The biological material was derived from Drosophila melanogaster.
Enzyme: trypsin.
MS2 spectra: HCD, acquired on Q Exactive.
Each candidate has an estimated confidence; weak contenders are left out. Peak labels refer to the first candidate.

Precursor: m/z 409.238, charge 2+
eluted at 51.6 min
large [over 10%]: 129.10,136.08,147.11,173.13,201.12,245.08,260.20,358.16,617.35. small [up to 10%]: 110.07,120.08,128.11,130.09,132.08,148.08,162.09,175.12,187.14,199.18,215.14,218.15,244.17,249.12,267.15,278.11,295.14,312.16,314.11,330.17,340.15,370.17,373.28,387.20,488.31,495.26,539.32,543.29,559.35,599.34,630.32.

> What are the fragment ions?
129.10 [y1-H2O] | 130.09 [y1-NH3] | 147.11 [y1] | 173.13 [a2] | 201.12 [b2] | 245.08 [internal-ED] | 260.20 [y2] | 312.16 [b3-H2O] | 330.17 [b3] | 340.15 [internal-IED-H2O] | 358.16 [internal-IED] | 373.28 [y3] | 488.31 [y4] | 599.34 [y5-H2O] | 617.35 [y5]

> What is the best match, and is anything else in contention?
SIEDIIK
Reliability: very strong, 99%

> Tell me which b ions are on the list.
b2 and b3.

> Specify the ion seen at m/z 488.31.
That's y4 at m/z 488.31, in other words the last 4 residues (DIIK), charge 1+.

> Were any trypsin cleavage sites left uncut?
Zero.